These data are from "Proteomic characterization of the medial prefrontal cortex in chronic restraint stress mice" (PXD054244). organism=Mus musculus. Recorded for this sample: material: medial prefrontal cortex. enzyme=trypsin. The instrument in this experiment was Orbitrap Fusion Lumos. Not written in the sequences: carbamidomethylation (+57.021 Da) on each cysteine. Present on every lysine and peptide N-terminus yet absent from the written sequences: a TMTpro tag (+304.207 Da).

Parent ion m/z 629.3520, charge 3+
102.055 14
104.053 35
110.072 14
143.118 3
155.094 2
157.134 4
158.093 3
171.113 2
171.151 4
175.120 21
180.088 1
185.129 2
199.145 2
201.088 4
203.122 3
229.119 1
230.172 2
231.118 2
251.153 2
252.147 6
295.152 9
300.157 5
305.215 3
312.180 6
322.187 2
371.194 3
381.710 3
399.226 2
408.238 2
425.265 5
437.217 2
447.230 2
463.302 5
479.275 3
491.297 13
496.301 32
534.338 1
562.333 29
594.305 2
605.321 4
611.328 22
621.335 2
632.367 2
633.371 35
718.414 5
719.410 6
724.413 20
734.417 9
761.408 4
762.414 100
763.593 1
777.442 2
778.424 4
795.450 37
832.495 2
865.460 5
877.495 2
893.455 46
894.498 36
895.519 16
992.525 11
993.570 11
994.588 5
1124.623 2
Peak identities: y1 175.120, y2 312.180, y3 425.265, y4 496.301, y5 611.328, y6 724.413, y7 795.450, y10 1124.623, b1 491.297, b2 562.333, b3 633.371, b4 762.414, b5 893.455, b6 992.525, y1-17 158.093, y2-17 295.152, y3-17 408.238, y4-17 479.275, y5-17 594.305, y7-18 777.442, y7-17 778.424, y8-17 877.495, a1 463.302, a2 534.338, a4 734.417, a5 865.460, int(VA-28) 143.118, int(AL-28) 157.134, int(VA) 171.113, int(VV-28) 171.151, int(AL) 185.129, int(VV) 199.145, int(AE) 201.088, int(MV-28) 203.122, int(LD) 229.119, int(MV) 231.118, int(LH) 251.153, int(ALD) 300.157, int(ALH) 322.187, int(ALDA) 371.194, int(VALD) 399.226, int(DALH) 437.217, imm. E 102.055, imm. M 104.053, imm. H 110.072, tag ion 305.215
Leading candidate: WAAEMVVALDALHR, confident, 99%
Formula: C79[13C]7H137N21[15N]2O22S
Calculated monoisotopic mass: 1885.0205 Da
Bonds covered: 13 of 13
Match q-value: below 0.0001
Protein match: Ribosomal protein S6 kinase delta-1 (Rps6kc1, Q8BLK9)
Protein positions: 899-912
Species: Mus musculus
Neutral mass: 1885.034 Da
Residues the ladder does not order: none